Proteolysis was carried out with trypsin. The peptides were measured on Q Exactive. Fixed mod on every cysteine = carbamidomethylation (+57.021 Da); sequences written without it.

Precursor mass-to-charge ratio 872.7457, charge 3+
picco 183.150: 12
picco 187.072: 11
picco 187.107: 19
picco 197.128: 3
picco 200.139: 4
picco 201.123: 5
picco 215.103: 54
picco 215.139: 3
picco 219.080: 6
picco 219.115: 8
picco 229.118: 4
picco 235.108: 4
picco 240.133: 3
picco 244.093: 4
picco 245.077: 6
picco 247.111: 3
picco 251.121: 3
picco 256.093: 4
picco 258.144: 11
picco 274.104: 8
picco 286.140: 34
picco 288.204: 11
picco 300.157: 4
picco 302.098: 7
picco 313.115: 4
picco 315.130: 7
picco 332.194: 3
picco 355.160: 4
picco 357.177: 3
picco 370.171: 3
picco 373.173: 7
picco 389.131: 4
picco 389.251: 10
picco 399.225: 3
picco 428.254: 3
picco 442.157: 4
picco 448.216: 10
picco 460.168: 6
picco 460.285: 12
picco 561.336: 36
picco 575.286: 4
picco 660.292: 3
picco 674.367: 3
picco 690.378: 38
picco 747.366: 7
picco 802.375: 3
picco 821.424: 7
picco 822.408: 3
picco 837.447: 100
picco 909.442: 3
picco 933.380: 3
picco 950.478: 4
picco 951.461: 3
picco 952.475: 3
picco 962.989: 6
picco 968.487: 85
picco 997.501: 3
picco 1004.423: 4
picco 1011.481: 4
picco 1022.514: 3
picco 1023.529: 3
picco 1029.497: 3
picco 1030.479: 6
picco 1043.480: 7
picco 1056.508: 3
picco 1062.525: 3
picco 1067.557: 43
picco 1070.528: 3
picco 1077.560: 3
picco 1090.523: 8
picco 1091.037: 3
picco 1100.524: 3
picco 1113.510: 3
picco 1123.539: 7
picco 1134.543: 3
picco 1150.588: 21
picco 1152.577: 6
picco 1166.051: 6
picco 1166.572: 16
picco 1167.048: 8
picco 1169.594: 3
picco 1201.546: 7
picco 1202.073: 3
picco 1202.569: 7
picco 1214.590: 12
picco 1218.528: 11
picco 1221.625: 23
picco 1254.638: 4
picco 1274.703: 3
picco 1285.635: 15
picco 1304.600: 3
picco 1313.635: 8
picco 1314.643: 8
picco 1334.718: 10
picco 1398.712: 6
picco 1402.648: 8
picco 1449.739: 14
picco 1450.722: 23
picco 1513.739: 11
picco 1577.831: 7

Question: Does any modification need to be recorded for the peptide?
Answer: Yes, record oxidation on M15.

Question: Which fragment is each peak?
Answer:
* 187.072 = internal DA
* 187.107 = a2
* 197.128 = internal TL-H2O
* 200.139 = internal AK
* 201.123 = internal DL-CO
* 215.103 = b2
* 215.139 = internal TL
* 219.080 = internal AM[Oxidation]
* 219.115 = internal M[Oxidation]V-CO
* 229.118 = internal DL
* 245.077 = internal ED
* 247.111 = internal M[Oxidation]V
* 256.093 = internal DAS-H2O
* 258.144 = a3
* 274.104 = internal DAS
* 286.140 = b3
* 288.204 = y2
* 300.157 = internal DLA
* 302.098 = internal GED
* 355.160 = b4-H2O
* 373.173 = b4
* 389.131 = internal SGED
* 389.251 = y3
* 460.285 = y4
* 561.336 = y5
* 690.378 = y6
* 821.424 = y14++
* 837.447 = y7
* 950.478 = y8-H2O
* 951.461 = y8-NH3
* 968.487 = y8
* 997.501 = y18-CH4SO++
* 1029.497 = y18++
* 1067.557 = y9
* 1150.588 = y10-CH4SO
* 1166.051 = y21++
* 1214.590 = y10
* 1221.625 = y11-CH4SO
* 1285.635 = y11
* 1334.718 = y12-CH4SO
* 1398.712 = y12
* 1449.739 = y13-CH4SO
* 1513.739 = y13
* 1577.831 = y14-CH4SO

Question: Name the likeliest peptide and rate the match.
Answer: VDASGEDETAKDLAM[Oxidation]VMFETATLR (prob. 0.99)

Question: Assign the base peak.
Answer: m/z 837.447 is y7: the last 7 residues (FETATLR), charge 1+.

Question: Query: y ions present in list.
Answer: y2, y3, y4, y5, y6, y7, y8, y9, y10, y11, y12, y13, y14, y18 and y21.

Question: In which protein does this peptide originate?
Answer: Histidine kinase/HSP90-like ATPase domain-containing protein (DPMN_005153, A0A9D4MS56), residues 701 to 724.

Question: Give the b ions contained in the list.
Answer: b2, b3 and b4.